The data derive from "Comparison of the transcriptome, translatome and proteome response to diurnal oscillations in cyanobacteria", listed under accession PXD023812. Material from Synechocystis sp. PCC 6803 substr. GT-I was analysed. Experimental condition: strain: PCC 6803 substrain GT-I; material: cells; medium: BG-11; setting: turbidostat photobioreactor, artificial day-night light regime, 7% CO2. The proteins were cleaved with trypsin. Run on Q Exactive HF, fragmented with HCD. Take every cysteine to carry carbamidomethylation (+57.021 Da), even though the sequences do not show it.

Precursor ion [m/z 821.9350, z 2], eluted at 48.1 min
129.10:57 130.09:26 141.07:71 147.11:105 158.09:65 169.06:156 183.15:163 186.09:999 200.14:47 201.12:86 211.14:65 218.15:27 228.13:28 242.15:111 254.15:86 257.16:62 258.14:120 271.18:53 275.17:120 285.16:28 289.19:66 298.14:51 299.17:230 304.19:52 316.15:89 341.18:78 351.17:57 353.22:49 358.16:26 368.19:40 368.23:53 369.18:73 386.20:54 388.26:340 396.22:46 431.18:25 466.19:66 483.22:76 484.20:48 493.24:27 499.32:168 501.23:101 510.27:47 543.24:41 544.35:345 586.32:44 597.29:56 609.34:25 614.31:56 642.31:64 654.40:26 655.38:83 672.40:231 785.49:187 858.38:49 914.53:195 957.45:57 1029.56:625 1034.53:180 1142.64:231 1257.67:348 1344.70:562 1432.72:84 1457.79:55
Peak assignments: 147.11 [y1 +K], 275.17 [y2 +Q], 388.26 [y3 +I], 544.35 [y5 +GV], 672.40 [y6 +Q], 785.49 [y7 +I], 914.53 [y8 +E], 1029.56 [y9 +D], 1142.64 [y10 +I], 1257.67 [y11 +D], 1344.70 [y12 +S], 1457.79 [y13 +L], 186.09 [b2 +AN], 299.17 [b3 +L], 386.20 [b4 +S], 501.23 [b5 +D], 614.31 [b6 +I], 858.38 [b8 +DE], 129.10 [y1-H2O], 130.09 [y1-NH3], 257.16 [y2-H2O], 258.14 [y2-NH3], 655.38 [y6-NH3], 169.06 [b2-NH3], 368.19 [b4-H2O], 369.18 [b4-NH3], 483.22 [b5-H2O], 484.20 [b5-NH3], 597.29 [b6-NH3], 158.09 [a2], 271.18 [a3], 586.32 [a6], 200.14 [int. NL-CO], 201.12 [int. LS], 228.13 [int. NL], 242.15 [int. IQ], 285.16 [int. QGV], 298.14 [int. LSD-H2O], 316.15 [int. LSD], 358.16 [int. IDE], 431.18 [int. SDID]
Call: ANLSDIDEIQGVIQK (confidence 0.99)
Chemical formula: C70H119N19O26
Intensity explained: 80%
Bonds covered: 12 of 14
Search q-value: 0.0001
Organism: Synechocystis sp.
Order not fixed by the main ion series: A1-N2, G11-V12